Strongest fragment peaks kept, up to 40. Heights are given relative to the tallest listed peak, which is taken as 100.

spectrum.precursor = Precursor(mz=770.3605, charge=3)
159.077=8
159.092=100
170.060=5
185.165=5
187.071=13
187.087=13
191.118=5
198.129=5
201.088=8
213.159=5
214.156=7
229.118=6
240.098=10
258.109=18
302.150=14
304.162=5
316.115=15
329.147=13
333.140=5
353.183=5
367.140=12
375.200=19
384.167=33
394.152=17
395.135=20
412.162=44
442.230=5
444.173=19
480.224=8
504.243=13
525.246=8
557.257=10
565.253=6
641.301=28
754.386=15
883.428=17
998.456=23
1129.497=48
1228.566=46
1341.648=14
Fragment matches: y2 +RE = 304.162, y3 +A = 375.200, y4 +E = 504.243, y5 +H = 641.301, y6 +I = 754.386, y7 +E = 883.428, y8 +D = 998.456, y9 +M = 1129.497, y9^2 = 565.253, y10 +V = 1228.566, y11 +I = 1341.648, b3 +[Gln->pyro-Glu]-QNW = 412.162, b4 +L = 525.246, b3-18 = 394.152, b3-17 = 395.135, a3 = 384.167, int(DA-28) = 159.077, int(IV-28) = 185.165, int(DA) = 187.071, int(AE) = 201.088, int(IV) = 213.159, int(LD) = 229.118, int(EQ-18) = 240.098, int(EQ) = 258.109, int(DAE) = 316.115, int(AEQ) = 329.147, int(AEQI) = 442.230, int(DAEQ) = 444.173, Imm-W = 159.092
Assignment: [Gln->pyro-Glu]-QNWLDAEQIVMDEIHEARE
Confidence: 0.99
Close rivals: none close
PTMs: cyclisation to pyroglutamate on the N-terminus
Chemical formula: C99H149N27O35S
Precursor error: +7.2 ppm
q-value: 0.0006
From protein: DUF2934 domain-containing protein (NITMOv2_3827, A0A0K2GGZ9)
Species: Nitrospira moscoviensis

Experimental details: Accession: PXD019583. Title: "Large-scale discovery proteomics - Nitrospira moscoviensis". The origin of the sample is Nitrospira moscoviensis. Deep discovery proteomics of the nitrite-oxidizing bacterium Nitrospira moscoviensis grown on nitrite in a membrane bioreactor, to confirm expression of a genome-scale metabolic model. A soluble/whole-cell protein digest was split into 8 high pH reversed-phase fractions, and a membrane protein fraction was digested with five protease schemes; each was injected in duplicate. Experimental condition: strain: M-1; genome: NZ_CP011801.1; material: cells; medium: NOB mineral salts medium with nitrite; setting: membrane bioreactor, steady state; extract: membrane protein fraction (DDM solubilised). Proteins were cut into peptides with chymotrypsin. Which instrument? Q Exactive.